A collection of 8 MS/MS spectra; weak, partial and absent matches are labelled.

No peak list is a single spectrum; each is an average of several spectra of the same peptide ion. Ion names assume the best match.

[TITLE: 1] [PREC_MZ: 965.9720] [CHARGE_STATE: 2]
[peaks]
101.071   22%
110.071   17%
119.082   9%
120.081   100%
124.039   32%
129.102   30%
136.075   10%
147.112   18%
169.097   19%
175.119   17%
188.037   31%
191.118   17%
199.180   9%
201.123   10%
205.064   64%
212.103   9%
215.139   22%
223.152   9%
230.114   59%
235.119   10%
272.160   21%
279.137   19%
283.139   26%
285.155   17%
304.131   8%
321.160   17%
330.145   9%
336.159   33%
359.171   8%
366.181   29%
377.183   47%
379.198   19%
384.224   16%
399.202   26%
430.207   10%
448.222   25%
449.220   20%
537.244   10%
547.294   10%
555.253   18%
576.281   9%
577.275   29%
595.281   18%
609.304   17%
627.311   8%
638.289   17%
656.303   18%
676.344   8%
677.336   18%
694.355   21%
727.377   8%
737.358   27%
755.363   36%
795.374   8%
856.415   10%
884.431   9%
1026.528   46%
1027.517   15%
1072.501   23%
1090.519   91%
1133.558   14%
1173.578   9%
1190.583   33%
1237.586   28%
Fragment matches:
  101.07 Q immonium
  120.08 F immonium
  212.10 b2-H2O
  215.14 y2-CH4SO
  230.11 b2
  272.16 y3-CH4SO
  279.14 y2
  283.14 int PGQ
  304.13 int VGM[Oxidation]
  330.15 int GQGS
  336.16 y3
  359.17 b3-H2O
  366.18 int FAF
  377.18 b3
  430.21 b4-H2O
  448.22 b4
  555.25 int PGQGSQ
  577.28 b5-H2O
  595.28 b5
  676.34 b6-H2O
  694.36 b6
  1026.53 y11-CH4SO
  1027.52 y11-CH4SO 13C
  1072.50 y11-H2O
  1090.52 y11
  1173.58 y12-CH4SO
  1237.59 y12
Sequence: TQFAFVFPGQGSQTVGM[Oxidation]L, strong, 90%
Mods: oxidation on M17; Calculated monoisotopic mass: 1929.9295 Da; Protein: Malonyl CoA-acyl carrier protein transacylase (fabD, P0AAI9); Protein positions: 2-19; Species: Escherichia coli; Order taken from the database: T1-Q2, P8-V15, M17-L18

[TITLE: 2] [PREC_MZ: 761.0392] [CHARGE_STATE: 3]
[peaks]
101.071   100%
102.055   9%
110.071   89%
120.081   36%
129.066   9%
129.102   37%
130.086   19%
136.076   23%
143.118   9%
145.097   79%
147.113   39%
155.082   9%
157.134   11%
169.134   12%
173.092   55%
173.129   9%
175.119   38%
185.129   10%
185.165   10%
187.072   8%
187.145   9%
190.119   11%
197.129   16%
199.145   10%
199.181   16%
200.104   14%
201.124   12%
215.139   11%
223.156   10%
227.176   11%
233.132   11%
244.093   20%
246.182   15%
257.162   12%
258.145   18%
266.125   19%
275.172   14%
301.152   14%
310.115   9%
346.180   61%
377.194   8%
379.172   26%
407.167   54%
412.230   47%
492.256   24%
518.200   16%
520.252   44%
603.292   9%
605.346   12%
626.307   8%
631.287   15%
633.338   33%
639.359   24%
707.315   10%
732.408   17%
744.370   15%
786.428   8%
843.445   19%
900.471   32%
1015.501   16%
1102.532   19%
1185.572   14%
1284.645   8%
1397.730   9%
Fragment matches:
  101.07 Q immonium
  110.07 H immonium
  120.08 F immonium
  129.10 y1-H2O
  130.09 y1-NH3
  145.10 a2
  147.11 y1
  155.08 b2-H2O
  173.09 b2
  257.16 y2-H2O
  258.15 y2-NH3
  275.17 y2
  301.15 b3
  310.12 int GDH
  407.17 int PGDH
  412.23 y3
  520.25 int PGDHI
  633.34 int PGDHIL
  639.36 y6
  707.32 b7
  786.43 y7
  843.45 y8
  900.47 y9
  1015.50 y10
  1102.53 y11
  1185.57 y12-CH4SO
  1284.65 y13-CH4SO
  1397.73 y14-CH4SO
Sequence: TAQPGDHILVM[Oxidation]SN[Deamidated]GGFGGIHQK, very strong, 99%
Mods: oxidation on M11 and deamidation on N13; Calculated monoisotopic mass: 2280.0957 Da; Protein: UDP-N-acetylmuramate--L-alanyl-gamma-D-glutamyl-meso-2,6-diaminoheptandioate ligase (mpl, P37773); Protein positions: 423-444; Species: Escherichia coli; Order taken from the database: T1-A2, P4-H7, I8-M11, G17-I19

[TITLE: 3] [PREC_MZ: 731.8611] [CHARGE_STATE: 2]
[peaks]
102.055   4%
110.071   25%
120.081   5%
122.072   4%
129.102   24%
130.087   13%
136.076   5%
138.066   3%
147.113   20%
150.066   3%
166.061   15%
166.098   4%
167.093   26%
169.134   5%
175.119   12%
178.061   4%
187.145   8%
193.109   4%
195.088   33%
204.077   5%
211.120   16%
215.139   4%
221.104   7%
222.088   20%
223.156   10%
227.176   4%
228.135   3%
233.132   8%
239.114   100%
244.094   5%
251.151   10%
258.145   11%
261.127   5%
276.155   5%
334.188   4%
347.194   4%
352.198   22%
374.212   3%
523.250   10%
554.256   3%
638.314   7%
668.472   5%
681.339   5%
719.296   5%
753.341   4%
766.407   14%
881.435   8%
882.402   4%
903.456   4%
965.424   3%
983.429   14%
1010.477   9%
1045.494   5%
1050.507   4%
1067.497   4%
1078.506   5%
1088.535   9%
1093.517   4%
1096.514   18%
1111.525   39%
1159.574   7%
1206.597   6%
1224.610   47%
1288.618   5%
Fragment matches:
  102.06 E immonium
  110.07 H immonium
  129.10 y1-H2O
  130.09 y1-NH3
  147.11 y1
  187.15 int LT-CO
  211.12 a2
  215.14 int LT
  221.10 b2-H2O
  223.16 int HL-CO
  228.14 int IN
  239.11 b2
  251.15 int HL
  258.15 y2-H2O
  276.16 y2
  334.19 b3-H2O
  347.19 y3
  352.20 b3
  523.25 b9(2+)
  681.34 y12(2+)
  719.30 b6
  881.44 y8
  1010.48 y9
  1045.49 b9
  1093.52 y10-H2O
  1111.53 y10
  1206.60 y11-H2O
  1224.61 y11
Sequence: THLTEDVINAAEK and a sodium ion in place of a proton (+21.982 Da), position not fixed by the fragments, very strong, 99%
Protein: D-3-phosphoglycerate dehydrogenase (serA, P0A9T0); Protein positions: 63-75; Species: Escherichia coli

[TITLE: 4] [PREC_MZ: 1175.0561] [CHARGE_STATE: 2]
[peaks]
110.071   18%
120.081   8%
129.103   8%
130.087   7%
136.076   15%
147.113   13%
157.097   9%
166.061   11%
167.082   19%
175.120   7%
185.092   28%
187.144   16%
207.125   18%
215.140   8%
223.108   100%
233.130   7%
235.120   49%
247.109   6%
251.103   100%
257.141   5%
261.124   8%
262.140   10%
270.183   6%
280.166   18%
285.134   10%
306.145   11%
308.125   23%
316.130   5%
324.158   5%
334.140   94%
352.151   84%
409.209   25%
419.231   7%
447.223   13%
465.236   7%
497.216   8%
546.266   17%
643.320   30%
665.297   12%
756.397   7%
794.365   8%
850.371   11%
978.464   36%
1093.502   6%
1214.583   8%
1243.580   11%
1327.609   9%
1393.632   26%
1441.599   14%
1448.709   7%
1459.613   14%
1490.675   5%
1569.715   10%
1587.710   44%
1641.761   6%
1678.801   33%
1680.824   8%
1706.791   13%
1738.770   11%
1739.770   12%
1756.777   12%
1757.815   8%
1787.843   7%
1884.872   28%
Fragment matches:
  110.07 H immonium
  120.08 F immonium
  129.10 y1-H2O
  130.09 y1-NH3
  136.08 Y immonium
  147.11 y1
  157.10 int PS-CO
  167.08 int PS-H2O
  185.09 int PS
  187.14 int TL-CO
  207.13 int PH-CO
  215.14 int TL
  223.11 a2
  233.13 int PY-CO
  235.12 int PH
  251.10 b2
  257.14 int HF-CO
  261.12 int PY
  262.14 y2
  285.13 int HF
  324.16 a3
  334.14 b3-H2O
  352.15 b3
  409.21 y3
  447.22 b4-H2O
  465.24 b4
  497.22 int PHFD
  546.27 y4
  643.32 y5
  794.37 y13(2+)
  1093.50 y9
  1327.61 y11
  1393.63 b12
  1490.68 y12
  1569.72 y13-H2O
  1587.71 y13
  1678.80 a15
  1706.79 b15
  1787.84 y15
  1884.87 y16
Sequence: SYTLPSLPYAYDALEPHFDK, carrying a sodium ion in place of a proton (+21.982 Da) at an undetermined site, very strong, 99%
Protein: Superoxide dismutase [Mn] (sodA, P00448); Protein positions: 2-21; Species: Escherichia coli

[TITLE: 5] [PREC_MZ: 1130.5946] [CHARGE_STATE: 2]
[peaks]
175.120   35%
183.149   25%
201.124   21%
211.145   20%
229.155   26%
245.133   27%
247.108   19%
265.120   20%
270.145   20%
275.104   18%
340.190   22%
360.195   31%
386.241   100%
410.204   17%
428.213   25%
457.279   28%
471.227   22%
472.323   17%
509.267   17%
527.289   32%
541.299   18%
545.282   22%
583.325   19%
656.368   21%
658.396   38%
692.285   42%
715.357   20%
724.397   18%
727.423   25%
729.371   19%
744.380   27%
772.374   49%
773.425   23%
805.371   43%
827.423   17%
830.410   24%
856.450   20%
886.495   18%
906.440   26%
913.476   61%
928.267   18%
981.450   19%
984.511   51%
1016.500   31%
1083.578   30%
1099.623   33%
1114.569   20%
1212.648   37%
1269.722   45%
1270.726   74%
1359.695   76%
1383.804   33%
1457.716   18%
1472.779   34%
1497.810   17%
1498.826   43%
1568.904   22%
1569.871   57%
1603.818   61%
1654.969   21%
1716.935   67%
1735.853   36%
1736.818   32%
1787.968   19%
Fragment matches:
  175.12 y1
  270.15 b3-H2O
  472.32 y4
  658.40 y6
  744.38 b8-H2O
  773.43 y7
  886.50 y8
  1083.58 y10-NH3
  1270.73 y12
  1383.80 y13
  1498.83 y14
  1569.87 y15
  1716.94 y16
  1787.97 y17
Sequence: STVANAFADLGIN[Deamidated]VIDADIIAR, very strong, 99%
Mods: deamidation on N13; Calculated monoisotopic mass: 2259.1747 Da; Protein: Dephospho-CoA kinase (coaE, P0A6I9); Protein positions: 16-37; Species: Escherichia coli; Order taken from the database: S1-N5, G11-V14, A17-D18, I19-A21

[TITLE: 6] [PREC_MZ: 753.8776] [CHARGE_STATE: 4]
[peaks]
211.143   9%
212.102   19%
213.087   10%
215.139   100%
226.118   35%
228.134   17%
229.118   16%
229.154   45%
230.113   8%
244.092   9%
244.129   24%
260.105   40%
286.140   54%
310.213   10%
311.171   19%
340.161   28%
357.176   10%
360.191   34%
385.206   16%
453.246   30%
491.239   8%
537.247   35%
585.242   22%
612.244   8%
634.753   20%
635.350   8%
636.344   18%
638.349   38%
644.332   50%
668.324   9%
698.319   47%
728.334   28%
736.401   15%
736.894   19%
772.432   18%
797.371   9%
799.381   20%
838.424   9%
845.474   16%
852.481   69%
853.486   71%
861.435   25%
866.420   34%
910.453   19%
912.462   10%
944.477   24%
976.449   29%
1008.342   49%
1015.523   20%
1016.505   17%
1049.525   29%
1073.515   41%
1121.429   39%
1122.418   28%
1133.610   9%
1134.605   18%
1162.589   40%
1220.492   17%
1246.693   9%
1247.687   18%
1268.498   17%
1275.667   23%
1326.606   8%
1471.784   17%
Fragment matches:
  215.14 b2
  244.09 int AGD
  310.21 int PVI
  638.35 y12(2+)
  644.33 y6
  736.40 y14(2+)
  736.89 y14(2+) 13C
  772.43 y7
  799.38 b7
  912.46 b8
  944.48 y9
  1015.52 y10
  1162.59 y11
  1275.67 y12
  1471.78 y14
Sequence: TLADNFHIPATNMN[Deamidated]PVIFAGDKPGQNTK, weak, 45% or TLADNFHIPATN[Deamidated]MNPVIFAGDKPGQNTK, weak, 45%
The doubt is over which residue is modified.
Protein: Class B acid phosphatase (aphA, P0AE22); Protein positions: 150-177; Species: Escherichia coli

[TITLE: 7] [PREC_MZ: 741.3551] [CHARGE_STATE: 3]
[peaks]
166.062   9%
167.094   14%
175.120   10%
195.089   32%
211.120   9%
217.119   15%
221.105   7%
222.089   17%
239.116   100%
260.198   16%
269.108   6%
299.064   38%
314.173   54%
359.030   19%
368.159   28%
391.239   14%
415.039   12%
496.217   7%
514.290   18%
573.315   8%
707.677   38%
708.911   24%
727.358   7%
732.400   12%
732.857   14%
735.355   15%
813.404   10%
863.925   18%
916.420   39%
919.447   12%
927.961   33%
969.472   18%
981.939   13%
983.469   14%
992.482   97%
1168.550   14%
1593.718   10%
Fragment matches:
  211.12 a2
  221.11 b2-H2O
  239.12 b2
  260.20 y2
  368.16 b3
  391.24 y3
  496.22 b4
  707.68 y18(3+)
  727.36 y12(2+)
  735.36 p-H2O(3+)
  813.40 y14(2+)
  863.93 y15(2+)
  916.42 b16(2+)
  919.45 y16-NH3(2+)
  927.96 y16(2+)
  969.47 y8
  981.94 b17(2+)
  983.47 y17-H2O(2+)
  992.48 y17(2+)
Sequence: THEQTTAAERQTTFNDMIK, strong, 90%
Mods: none; Calculated monoisotopic mass: 2221.0433 Da; Protein: Purine nucleoside phosphorylase DeoD-type (deoD, P0ABP8); Protein positions: 209-227; Species: Escherichia coli; Order taken from the database: T6-A7, A8-Q11, T12-D16, I18-K19

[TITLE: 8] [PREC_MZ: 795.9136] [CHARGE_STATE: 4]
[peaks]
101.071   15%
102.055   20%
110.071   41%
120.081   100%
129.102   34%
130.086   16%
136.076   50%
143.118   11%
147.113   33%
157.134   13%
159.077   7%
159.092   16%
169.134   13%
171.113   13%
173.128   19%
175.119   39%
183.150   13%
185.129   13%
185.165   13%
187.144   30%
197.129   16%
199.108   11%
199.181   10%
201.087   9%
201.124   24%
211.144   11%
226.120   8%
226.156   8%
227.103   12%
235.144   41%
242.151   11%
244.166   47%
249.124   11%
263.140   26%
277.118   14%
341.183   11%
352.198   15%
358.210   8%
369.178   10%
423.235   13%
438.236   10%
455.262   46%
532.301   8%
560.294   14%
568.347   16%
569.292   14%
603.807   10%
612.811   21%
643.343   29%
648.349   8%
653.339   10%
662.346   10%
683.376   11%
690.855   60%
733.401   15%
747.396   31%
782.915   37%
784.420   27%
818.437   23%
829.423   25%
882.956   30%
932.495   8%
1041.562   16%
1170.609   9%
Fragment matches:
  102.06 E immonium
  110.07 H immonium
  120.08 F immonium
  129.10 y1-H2O
  130.09 y1-NH3
  143.12 int GL-CO
  147.11 y1
  157.13 int LA-CO
  171.11 int GL
  173.13 int SI-CO
  183.15 int LP-CO
  185.13 int LA
  187.14 a2
  197.13 b2-H2O
  199.11 int PT
  201.09 int AE
  201.12 int SI
  211.14 int LP
  226.16 y2-H2O
  242.15 int GLA
  244.17 y2
  249.12 int FE-CO
  277.12 int FE
  341.18 y3-NH3
  352.20 b3
  358.21 y3
  423.24 b4
  438.24 y4-NH3
  455.26 y4
  532.30 a5
  560.29 b5
  568.35 y5
  569.29 b10(2+)
  603.81 b11-H2O(2+)
  612.81 b11(2+)
  653.34 b12-H2O(2+)
  662.35 b12(2+)
  683.38 y6
  690.86 b13(2+)
  747.40 b14(2+)
  782.92 b15(2+)
  784.42 y7
  818.44 b16(2+)
  882.96 b17(2+)
  932.50 b18(2+)
  1041.56 y10
  1170.61 y11
Sequence: TIHAHPTLHESVGLAAEVFEGSITDLPNPK, very strong, 99%
Mods: none; Calculated monoisotopic mass: 3179.6251 Da; Protein: Dihydrolipoyl dehydrogenase (lpdA, P0A9P0); Protein positions: 441-470; Species: Escherichia coli; Order taken from the database: T1-H3, P6-E10, G21-I23

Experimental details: This one is from Escherichia coli. For these spectra the fragmentation method was HCD.